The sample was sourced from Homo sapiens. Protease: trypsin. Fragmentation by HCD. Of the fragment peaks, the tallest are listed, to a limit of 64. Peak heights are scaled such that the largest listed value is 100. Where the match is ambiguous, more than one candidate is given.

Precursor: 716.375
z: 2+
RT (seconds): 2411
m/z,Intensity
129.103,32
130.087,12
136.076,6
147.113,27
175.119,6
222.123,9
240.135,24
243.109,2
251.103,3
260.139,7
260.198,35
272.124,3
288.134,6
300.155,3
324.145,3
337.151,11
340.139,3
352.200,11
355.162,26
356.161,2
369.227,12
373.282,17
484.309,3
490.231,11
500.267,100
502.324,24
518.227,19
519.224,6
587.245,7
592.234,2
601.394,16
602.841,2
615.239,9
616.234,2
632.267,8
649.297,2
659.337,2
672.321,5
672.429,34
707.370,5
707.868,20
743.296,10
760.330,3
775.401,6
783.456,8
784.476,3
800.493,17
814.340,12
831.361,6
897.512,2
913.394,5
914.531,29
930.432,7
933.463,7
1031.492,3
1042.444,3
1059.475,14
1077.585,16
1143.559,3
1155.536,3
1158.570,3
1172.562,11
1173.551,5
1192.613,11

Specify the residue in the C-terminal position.
Lysine (K).

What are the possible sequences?
* [Gln->pyro-Glu]-QKDYNQAVEILK 0.90

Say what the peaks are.
129.103 [y1-H2O], 130.087 [y1-NH3], 136.076 [imm Y], 147.113 [y1], 222.123 [b2-H2O], 240.135 [b2], 243.109 [internal NQ], 260.198 [y2], 300.155 [internal AVE], 337.151 [b3-H2O], 355.162 [b3], 373.282 [y3], 484.309 [y4-H2O], 490.231 [a4], 502.324 [y4], 518.227 [b4], 601.394 [y5], 615.239 [b5-NH3], 632.267 [b5], 672.429 [y6], 707.370 [prec-H2O++], 707.868 [prec-NH3++], 743.296 [b6-NH3], 760.330 [b6], 783.456 [y7-NH3], 800.493 [y7], 814.340 [b7-NH3], 831.361 [b7], 897.512 [y8-NH3], 914.531 [y8], 930.432 [b8], 1042.444 [b9-NH3], 1059.475 [b9], 1077.585 [y9], 1155.536 [b10-NH3], 1172.562 [b10], 1192.613 [y10]

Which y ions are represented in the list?
y1, y2, y3, y4, y5, y6, y7, y8, y9 and y10.